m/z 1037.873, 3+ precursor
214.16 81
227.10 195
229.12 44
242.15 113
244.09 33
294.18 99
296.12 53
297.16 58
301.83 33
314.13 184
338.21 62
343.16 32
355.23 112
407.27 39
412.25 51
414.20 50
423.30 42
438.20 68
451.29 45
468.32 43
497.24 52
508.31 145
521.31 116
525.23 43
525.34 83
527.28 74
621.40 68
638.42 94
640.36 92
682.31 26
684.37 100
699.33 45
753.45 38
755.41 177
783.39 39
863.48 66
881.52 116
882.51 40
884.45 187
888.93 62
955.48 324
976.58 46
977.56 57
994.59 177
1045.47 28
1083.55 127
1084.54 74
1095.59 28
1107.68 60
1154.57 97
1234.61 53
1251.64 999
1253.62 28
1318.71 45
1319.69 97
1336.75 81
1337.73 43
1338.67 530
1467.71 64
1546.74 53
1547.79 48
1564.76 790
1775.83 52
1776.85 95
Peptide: QILLGIQDLLNDPNPESPAQAEAYNLFK
Estimated confidence: 99%
Formula: C140H219N35O45
Protein's organism: Sordaria macrospora
Order not shown by the fragments: Q1-I2, Q7-D8, N11-D12, P13-N14, P18-A19, F27-K28
Explained peaks:
294.18  y2
407.27  y3
521.31  y4
684.37  y5
755.41  y6
884.45  y7
955.48  y8
1083.55  y9
1251.64  y11
1338.67  y12
1467.71  y13
1564.76  y14
242.15  b2
355.23  b3
468.32  b4
525.34  b5
638.42  b6
881.52  b8
994.59  b9
1107.68  b10
1336.75  b12
1234.61  y11-17
1546.74  y14-18
338.21  b3-17
451.29  b4-17
508.31  b5-17
621.40  b6-17
976.58  b9-18
977.56  b9-17
214.16  a2
227.10  internal PE
229.12  internal DL
244.09  internal QD
296.12  internal PES-18
297.16  internal PAQ
314.13  internal PES
343.16  internal LND
412.25  internal LGIQ
414.20  internal GIQD
438.20  internal PNPE
497.24  internal PAQAE
525.23  internal PNPES

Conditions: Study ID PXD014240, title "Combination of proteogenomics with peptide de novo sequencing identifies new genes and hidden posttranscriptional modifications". The biological source of the sample is Sordaria macrospora. The sample: strain: R19027 (wild type); genotype: wild type; genome: PRJNA391581; material: mycelium; time: 7 days; medium: BMM liquid medium; method: trypsin digestion, pH 8. The protease here was trypsin.